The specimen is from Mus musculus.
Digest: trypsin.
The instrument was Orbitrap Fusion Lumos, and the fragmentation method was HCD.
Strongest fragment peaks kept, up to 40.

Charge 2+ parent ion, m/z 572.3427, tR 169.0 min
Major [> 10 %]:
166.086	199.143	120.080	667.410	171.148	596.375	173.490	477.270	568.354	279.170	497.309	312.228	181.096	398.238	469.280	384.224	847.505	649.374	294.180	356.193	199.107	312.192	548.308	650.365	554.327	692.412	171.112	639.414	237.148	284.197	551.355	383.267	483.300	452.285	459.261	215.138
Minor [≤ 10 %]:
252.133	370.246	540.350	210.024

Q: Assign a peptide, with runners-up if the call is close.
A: VVLAGGVAPTLF
Match confidence: 99%

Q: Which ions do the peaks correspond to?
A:
120.080  imm F
166.086  y1
171.112  internal VA
171.148  a2
181.096  internal PT-H2O
199.107  internal PT
199.143  b2
215.138  internal TL
279.170  y2
284.197  internal VLA
294.180  internal PTL-H2O
312.192  internal PTL
312.228  b3
383.267  b4
459.261  y4-H2O
477.270  y4
497.309  b6
548.308  y5
596.375  b7
639.414  a8
667.410  b8
847.505  b10-H2O

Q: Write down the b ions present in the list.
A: b2, b3, b4, b6, b7 and b8.